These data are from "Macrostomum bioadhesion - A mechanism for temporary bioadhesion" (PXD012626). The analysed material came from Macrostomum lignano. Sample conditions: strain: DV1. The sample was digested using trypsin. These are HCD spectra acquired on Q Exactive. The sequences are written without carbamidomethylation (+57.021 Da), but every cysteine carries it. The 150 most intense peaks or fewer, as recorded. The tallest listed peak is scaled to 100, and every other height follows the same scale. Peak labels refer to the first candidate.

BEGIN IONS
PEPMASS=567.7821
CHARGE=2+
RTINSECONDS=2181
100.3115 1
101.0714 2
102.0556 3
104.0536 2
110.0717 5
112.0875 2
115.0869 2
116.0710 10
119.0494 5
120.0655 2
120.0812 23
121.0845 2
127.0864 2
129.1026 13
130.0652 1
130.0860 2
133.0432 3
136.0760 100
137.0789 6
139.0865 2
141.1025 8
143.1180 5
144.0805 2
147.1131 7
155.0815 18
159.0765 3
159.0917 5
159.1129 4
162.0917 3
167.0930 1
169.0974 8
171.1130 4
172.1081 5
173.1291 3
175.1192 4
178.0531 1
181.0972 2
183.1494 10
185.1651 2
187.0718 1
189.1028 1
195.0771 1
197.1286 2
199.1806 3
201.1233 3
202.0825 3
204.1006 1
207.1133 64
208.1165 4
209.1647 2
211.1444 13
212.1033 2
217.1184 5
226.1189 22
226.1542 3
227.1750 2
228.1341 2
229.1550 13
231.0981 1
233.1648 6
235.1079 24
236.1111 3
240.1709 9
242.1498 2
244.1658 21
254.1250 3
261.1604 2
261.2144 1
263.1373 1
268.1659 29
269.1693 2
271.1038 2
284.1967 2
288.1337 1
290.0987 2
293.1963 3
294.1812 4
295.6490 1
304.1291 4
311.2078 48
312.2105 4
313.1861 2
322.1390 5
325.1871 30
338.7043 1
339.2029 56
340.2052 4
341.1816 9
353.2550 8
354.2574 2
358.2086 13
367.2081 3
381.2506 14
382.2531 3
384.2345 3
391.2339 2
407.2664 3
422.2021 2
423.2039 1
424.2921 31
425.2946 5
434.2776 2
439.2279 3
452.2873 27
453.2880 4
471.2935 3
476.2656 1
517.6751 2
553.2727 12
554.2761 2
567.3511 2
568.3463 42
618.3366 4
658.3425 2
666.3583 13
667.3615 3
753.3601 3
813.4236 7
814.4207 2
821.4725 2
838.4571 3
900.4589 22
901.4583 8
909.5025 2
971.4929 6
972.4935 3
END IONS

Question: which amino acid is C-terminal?
T (threonine).

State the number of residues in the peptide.
9 residues long.

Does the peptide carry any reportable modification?
Nope.

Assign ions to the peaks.
120.0655  y1 +T
439.2279  y3 +RY
553.2727  y4 +N
666.3583  y5 +I
813.4236  y6 +F
900.4589  y7 +S
971.4929  y8 +A
235.1079  b2 +YA
322.1390  b3 +S
102.0556  y1-18
422.2021  y3-17
304.1291  b3-18
207.1133  a2
384.2345  int(INR)
112.0875  imm(R-17)
120.0812  imm(F)
136.0760  imm(Y)
121.0845  imm(F) isotope
137.0789  imm(Y) isotope
208.1165  a2 isotope
236.1111  b2 isotope
554.2761  y4 isotope
667.3615  y5 isotope
814.4207  y6 isotope
901.4583  y7 isotope
972.4935  y8 isotope

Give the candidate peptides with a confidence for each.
{"YASFINRYT": "99%"}